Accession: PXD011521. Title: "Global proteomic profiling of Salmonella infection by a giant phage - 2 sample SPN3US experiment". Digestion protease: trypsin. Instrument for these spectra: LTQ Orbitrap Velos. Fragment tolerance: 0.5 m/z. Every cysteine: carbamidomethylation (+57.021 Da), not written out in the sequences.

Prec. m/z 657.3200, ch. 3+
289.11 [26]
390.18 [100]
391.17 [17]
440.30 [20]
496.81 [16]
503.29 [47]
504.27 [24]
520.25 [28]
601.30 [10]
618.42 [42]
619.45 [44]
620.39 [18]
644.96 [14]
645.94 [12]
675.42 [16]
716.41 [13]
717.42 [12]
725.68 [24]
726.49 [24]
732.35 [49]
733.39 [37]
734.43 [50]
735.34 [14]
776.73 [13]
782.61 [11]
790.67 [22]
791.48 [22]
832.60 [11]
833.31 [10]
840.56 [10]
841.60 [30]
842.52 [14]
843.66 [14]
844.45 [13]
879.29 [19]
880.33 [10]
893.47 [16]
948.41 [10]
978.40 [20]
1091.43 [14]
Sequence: LAVGYTLDELM(+31.99)NDITGGR
Estimated confidence: fairly confident, 85%
Could also be: anything else - doubtful, 15%
Elemental formula: C83H136N22O31S; Precursor error: -4.1 ppm; Bonds covered: 6 of 17; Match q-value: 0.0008; Neutral mass: 1968.938 Da
Fragment ions: y3 (289.11), y4 (390.18), y4 iso1 (391.17), y5 (503.29), y6-NH3 (601.30), y6 (618.42), b11++ (619.45), y7 (732.35), b15-H2O++ (832.60), b15++ (841.60), y16++ (893.47)